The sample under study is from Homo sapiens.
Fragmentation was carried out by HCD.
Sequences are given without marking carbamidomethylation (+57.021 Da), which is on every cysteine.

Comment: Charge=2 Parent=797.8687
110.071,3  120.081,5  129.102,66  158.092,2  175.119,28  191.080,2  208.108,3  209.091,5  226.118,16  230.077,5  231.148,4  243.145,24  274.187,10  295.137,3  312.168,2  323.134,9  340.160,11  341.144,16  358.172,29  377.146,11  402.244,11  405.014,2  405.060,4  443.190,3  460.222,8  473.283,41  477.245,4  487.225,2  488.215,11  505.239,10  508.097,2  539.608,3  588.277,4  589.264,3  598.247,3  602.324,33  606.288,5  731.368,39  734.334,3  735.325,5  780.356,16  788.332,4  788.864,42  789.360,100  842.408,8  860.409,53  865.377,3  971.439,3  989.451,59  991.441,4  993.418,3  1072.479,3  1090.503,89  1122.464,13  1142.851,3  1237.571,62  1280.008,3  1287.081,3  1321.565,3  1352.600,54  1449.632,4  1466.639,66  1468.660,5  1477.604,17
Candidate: KNDFTEEEEAQVR, 99%
Chemical formula: C66H103N19O27 | Calculated mass: 1593.7271 Da | Precursor mass error: -2.7 ppm | Intensity explained: 82% | Bond coverage: 12 of 12 | Source protein: S-phase kinase-associated protein 1 (SKP1, P63208) | Position in protein: 142-154 | Taxon: Homo sapiens | Stretches of unproven order: none
Peak assignments:
F immonium: 120.081
y1-NH3: 158.092
y1: 175.119
b2-NH3: 226.118
int ND: 230.077
b2: 243.145
y2: 274.187
b3-H2O: 340.160
b3-NH3: 341.144
b3: 358.172
int NDF: 377.146
y3: 402.244
y4: 473.283
a4: 477.245
b4-H2O: 487.225
b4-NH3: 488.215
b4: 505.239
b5-H2O: 588.277
b5-NH3: 589.264
y5: 602.324
b5: 606.288
y6: 731.368
b6: 735.325
precursor-H2O^2: 788.864
precursor-NH3^2: 789.360
y7-H2O: 842.408
y7: 860.409
y8-H2O: 971.439
y8: 989.451
b8: 993.418
y9-H2O: 1072.479
y9: 1090.503
b9: 1122.464
y10: 1237.571
b11: 1321.565
y11: 1352.600
y12: 1466.639